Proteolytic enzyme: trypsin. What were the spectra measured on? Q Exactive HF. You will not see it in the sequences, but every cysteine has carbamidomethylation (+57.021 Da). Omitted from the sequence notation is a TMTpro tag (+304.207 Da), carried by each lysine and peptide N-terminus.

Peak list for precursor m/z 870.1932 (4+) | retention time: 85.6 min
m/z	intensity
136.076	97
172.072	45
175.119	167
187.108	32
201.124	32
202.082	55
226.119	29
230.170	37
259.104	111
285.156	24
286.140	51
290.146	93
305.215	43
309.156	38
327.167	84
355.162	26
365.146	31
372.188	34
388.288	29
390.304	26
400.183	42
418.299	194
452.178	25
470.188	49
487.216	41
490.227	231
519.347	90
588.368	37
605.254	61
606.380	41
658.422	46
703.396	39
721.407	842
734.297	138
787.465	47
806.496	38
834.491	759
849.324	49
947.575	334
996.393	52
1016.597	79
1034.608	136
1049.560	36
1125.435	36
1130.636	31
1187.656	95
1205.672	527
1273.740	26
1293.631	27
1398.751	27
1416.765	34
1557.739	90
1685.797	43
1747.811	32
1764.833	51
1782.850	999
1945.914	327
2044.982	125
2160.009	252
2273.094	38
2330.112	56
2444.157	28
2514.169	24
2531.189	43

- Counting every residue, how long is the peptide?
  The peptide is 25 residues long.

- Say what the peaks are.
  imm(Y)	136.076
NG internal	172.072
y1	175.119
LS internal	201.124
SN internal	202.082
PQ internal	226.119
SNG internal	259.104
NGI internal	285.156
GID internal	286.140
y2	290.146
intact tag	305.215
LSNG internal	372.188
a1	390.304
NGID internal	400.183
b1	418.299
y4	490.227
b2	519.347
b3-H2O	588.368
y5	605.254
b3	606.380
PQK internal	658.422
b4-H2O	703.396
b4	721.407
y6	734.297
PQKE internal	787.465
a5	806.496
b5	834.491
y7	849.324
b6	947.575
y8	996.393
b7-H2O	1016.597
b7	1034.608
PQKEFD internal	1049.560
y9	1125.435
b8-H2O	1130.636
b9-H2O	1187.656
b9	1205.672
b11-NH3	1416.765
y10	1557.739
y11	1685.797
y12-H2O	1764.833
y12	1782.850
y13	1945.914
y14	2044.982
y15	2160.009
y16	2273.094
y17	2330.112
y18	2444.157
y19-NH3	2514.169
y19	2531.189

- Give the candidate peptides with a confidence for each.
  ITSDLLSNGIDVYPQKEFDEDAEDR - 0.99

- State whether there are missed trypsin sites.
  Cleavage did not occur after K16; the total is 1.

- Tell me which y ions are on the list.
  y1, y2, y4, y5, y6, y7, y8, y9, y10, y11, y12, y13, y14, y15, y16, y17, y18 and y19.

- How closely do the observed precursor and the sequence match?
  The expected m/z is 870.1934, making the error -0.2 ppm.

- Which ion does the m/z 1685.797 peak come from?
  The ion y11 gives the peak at m/z 1685.797; it corresponds to the last 11 residues (QKEFDEDAEDR), charge 1+.